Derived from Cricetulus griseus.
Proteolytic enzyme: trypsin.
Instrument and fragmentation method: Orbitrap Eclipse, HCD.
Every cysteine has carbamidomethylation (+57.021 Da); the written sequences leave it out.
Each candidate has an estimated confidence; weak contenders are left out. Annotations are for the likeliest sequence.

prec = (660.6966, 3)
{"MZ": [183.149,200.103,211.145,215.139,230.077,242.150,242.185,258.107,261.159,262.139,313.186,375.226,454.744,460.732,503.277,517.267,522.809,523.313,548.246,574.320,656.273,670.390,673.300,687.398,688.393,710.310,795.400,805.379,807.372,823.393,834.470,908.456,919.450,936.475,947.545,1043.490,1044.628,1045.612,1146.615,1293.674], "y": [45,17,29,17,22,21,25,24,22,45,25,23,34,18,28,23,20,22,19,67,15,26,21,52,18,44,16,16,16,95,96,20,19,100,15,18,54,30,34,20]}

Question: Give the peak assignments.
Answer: 183.149 is internal-LP-CO, 200.103 is internal-AQ, 211.145 is internal-LP, 215.139 is internal-TI, 230.077 is b2+, 242.150 is internal-QL, 242.185 is internal-LK, 261.159 is internal-LF, 262.139 is y2+, 313.186 is internal-LAQ, 375.226 is y3+, 503.277 is y4+, 517.267 is b9++, 522.809 is y9++, 523.313 is y9++ isotope, 574.320 is y5+, 670.390 is internal-PLFLAQ, 687.398 is y6+, 710.310 is b6+, 795.400 is a7+, 805.379 is b7-H2O+, 823.393 is b7+, 834.470 is y7+, 919.450 is b8-NH3+, 936.475 is b8+, 947.545 is y8+, 1146.615 is b10+, 1293.674 is b11+

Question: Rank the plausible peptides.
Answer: DNTIEHLLPLFLAQLKD
How sure: almost certain

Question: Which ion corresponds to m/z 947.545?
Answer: m/z 947.545 is assigned as y8+, that is, the last 8 residues (LFLAQLKD), charge 1+.

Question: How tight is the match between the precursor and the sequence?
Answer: Calculated m/z: 660.6982; error: -2.4 ppm.

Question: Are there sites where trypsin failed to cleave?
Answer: The number of missed sites is 1: after K16.